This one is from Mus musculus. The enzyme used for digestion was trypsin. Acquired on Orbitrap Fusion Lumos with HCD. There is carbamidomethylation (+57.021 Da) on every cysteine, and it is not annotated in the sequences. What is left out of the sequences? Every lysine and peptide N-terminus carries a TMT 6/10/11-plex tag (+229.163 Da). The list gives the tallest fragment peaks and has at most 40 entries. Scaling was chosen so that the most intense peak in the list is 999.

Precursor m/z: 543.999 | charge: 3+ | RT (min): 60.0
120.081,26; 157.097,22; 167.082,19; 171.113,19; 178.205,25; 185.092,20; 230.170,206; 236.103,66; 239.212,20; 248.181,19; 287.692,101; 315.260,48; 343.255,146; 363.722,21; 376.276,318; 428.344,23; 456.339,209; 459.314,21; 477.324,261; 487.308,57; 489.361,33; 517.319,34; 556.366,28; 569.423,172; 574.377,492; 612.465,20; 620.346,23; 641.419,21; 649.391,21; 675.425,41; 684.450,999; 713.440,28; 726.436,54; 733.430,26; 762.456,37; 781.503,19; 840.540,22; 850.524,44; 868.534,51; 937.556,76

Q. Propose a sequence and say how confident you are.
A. LLLDPSSTPTK (almost certain, 99%)

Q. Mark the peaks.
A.
* 376.28 = y1+
* 477.32 = y2+
* 574.38 = y3+
* 287.69 = y3++
* 675.43 = y4+
* 762.46 = y5+
* 343.26 = b1+
* 456.34 = b2+
* 569.42 = b3+
* 684.45 = b4+
* 781.50 = b5+
* 868.53 = b6+
* 459.31 = y2-H2O+
* 556.37 = y3-H2O+
* 850.52 = b6-H2O+
* 937.56 = b7-H2O+
* 315.26 = a1+
* 428.34 = a2+
* 840.54 = a6+
* 157.10 = internal PS-CO
* 167.08 = internal PS-H2O
* 185.09 = internal PS
* 230.17 = whole tag

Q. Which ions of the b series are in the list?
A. b1, b2, b3, b4, b5 and b6.

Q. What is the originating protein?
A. Ragulator complex protein LAMTOR1 (Lamtor1, Q9CQ22), residues 21 to 31.